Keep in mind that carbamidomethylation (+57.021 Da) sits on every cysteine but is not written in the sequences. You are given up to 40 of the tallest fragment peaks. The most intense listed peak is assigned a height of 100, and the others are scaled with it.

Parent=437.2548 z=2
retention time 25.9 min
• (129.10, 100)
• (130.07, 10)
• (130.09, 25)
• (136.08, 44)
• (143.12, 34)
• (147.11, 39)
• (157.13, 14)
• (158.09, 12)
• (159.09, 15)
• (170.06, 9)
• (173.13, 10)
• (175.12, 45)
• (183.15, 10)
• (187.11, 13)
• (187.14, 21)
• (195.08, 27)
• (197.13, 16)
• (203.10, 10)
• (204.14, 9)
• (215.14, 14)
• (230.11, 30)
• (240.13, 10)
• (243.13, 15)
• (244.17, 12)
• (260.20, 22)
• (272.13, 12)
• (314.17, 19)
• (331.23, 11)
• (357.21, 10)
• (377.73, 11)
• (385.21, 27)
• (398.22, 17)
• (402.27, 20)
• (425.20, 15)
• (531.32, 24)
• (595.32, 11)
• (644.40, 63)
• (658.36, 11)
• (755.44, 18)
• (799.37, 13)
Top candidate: TQLQ[Deamidated]AAIK
Reliability: 0.98
Chemical formula: C38H68N10O13 | Theoretical neutral mass: 872.4967 Da | Mass error: -1.9 ppm | Matched intensity: 48% | Bonds covered: 6 of 7 | Protein match: Single-pass membrane and coiled-coil domain-containing protein 3 (SMCO3, A2RU48) | Location: 186-193 | Measured neutral mass: 872.495 Da
Fragment matches:
• (129.10, 100) [y1-18]
• (130.07, 10) [?]
• (130.09, 25) [y1-17]
• (136.08, 44) [?]
• (143.12, 34) [?]
• (147.11, 39) [y1]
• (157.13, 14) [?]
• (158.09, 12) [?]
• (159.09, 15) [?]
• (170.06, 9) [?]
• (173.13, 10) [?]
• (175.12, 45) [?]
• (183.15, 10) [?]
• (187.11, 13) [?]
• (187.14, 21) [?]
• (195.08, 27) [?]
• (197.13, 16) [?]
• (203.10, 10) [?]
• (204.14, 9) [?]
• (215.14, 14) [?]
• (230.11, 30) [b2]
• (240.13, 10) [?]
• (243.13, 15) [?]
• (244.17, 12) [?]
• (260.20, 22) [y2]
• (272.13, 12) [Q[Deamidated]AA internal]
• (314.17, 19) [LQ[Deamidated]A internal]
• (331.23, 11) [y3]
• (357.21, 10) [?]
• (377.73, 11) [?]
• (385.21, 27) [LQ[Deamidated]AA internal]
• (398.22, 17) [?]
• (402.27, 20) [y4]
• (425.20, 15) [?]
• (531.32, 24) [y5]
• (595.32, 11) [?]
• (644.40, 63) [y6]
• (658.36, 11) [?]
• (755.44, 18) [y7-17]
• (799.37, 13) [?]

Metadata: The sample was prepared from Homo sapiens. Conditions of this sample: material: lens fiber cells; extract: urea-insoluble fraction. Proteolysis was carried out with trypsin. Instrument: Q Exactive; fragmentation: HCD.